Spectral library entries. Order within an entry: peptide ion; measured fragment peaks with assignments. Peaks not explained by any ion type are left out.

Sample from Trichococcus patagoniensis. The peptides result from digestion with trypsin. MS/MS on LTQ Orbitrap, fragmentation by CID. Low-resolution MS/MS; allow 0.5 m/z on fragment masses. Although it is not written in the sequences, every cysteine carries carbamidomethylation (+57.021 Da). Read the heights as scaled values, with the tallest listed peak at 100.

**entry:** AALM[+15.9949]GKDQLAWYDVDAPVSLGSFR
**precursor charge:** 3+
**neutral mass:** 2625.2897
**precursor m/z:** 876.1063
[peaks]
601.2; I=14 (b11++) / 666.5; I=16 (y6) /
740.4; I=39 (b13++) / 789.6; I=100 (b14++) /
806.4; I=10 (y14++) / 838.3; I=13 (b15-H2O++) /
847.3; I=61 (b15++) / 862.5; I=86 (y8) /
933.7; I=15 (y9) / 934.8; I=9 (y9 iso1) /
944.4; I=9 (b9) / 1048.4; I=51 (y10)
Conf.: 99%

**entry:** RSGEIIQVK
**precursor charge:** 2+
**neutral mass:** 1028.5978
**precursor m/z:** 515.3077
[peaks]
228.1; I=4 (y2-H2O) / 246.2; I=12 (y2) /
374.2; I=7 (y3) / 430.1; I=17 (b4) /
506.3; I=18 (prec-H2O++) / 526.1; I=3 (b5-NH3) /
543.1; I=51 (b5) / 600.3; I=3 (y5) /
639.3; I=4 (b6-NH3) / 656.3; I=60 (b6) /
657.5; I=18 (b6 iso1) / 784.4; I=100 (b7) /
785.3; I=36 (b7 iso1) / 855.5; I=12 (y8-H2O or a8) /
866.3; I=7 (b8-NH3) / 867.4; I=3 (b8-NH3 iso1) /
873.3; I=5 (y8) / 883.4; I=76 (b8) /
884.3; I=30 (b8 iso1)
Conf.: 99%

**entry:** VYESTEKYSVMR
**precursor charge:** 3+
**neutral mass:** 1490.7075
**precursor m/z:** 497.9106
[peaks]
234.9; I=9 (a2) / 262.9; I=10 (b2) /
405.1; I=2 (y3) / 535.2; I=3 (b9-H2O++) /
550.7; I=17 (y9++) / 606.5; I=10 (y10-H2O++ or y10-NH3++) /
615.4; I=100 (y10++) / 655.2; I=3 (y5) /
687.8; I=2 (y11-H2O++) / 696.7; I=36 (y11++)
Conf.: 99%